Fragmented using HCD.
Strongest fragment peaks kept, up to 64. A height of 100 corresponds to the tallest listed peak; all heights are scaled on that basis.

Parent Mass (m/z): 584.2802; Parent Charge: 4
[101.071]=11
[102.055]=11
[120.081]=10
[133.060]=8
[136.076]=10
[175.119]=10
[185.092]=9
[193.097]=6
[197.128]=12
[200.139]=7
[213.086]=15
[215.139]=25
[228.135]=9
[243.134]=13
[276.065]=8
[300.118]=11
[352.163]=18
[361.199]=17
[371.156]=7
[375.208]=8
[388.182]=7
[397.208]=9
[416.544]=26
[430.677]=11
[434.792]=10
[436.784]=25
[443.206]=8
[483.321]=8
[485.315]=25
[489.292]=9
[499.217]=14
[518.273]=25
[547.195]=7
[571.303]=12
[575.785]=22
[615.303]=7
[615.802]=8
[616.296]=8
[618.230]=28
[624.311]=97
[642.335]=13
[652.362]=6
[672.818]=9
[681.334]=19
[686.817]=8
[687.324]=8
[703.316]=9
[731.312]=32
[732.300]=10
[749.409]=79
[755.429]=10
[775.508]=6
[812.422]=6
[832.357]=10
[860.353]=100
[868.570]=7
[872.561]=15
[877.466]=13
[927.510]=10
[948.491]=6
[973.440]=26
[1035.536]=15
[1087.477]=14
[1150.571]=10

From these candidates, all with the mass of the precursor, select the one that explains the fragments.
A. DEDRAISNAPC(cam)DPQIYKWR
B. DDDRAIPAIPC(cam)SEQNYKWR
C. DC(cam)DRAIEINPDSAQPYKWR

Option: C; peptide: DC(cam)DRAIEINPDSAQPYKWR. How many b and y ions does each candidate match? 4 for A, 4 for B and 22 for C.

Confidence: 99%
Peak identities:
101.071 → Q immonium
102.055 → E immonium
136.076 → Y immonium
175.119 → y1
185.092 → internal PD-CO
200.139 → internal IN-CO
213.086 → internal PD
215.139 → internal IE-CO
228.135 → internal IN
243.134 → internal IE
276.065 → b2
300.118 → internal PDS
361.199 → y2
371.156 → internal PDSA
375.208 → y5^2
416.544 → y10^3
430.677 → b7^2
489.292 → y3
499.217 → internal PDSAQ
518.273 → y8^2
547.195 → b4
575.785 → y9^2
615.303 → y10-H2O^2
615.802 → y10-NH3^2
618.230 → b5
624.311 → y10^2
652.362 → y4
672.818 → y11-NH3^2
681.334 → y11^2
703.316 → a6
731.312 → b6
749.409 → y5
832.357 → a7
860.353 → b7
877.466 → y6
973.440 → b8
1035.536 → y8
1087.477 → b9
1150.571 → y9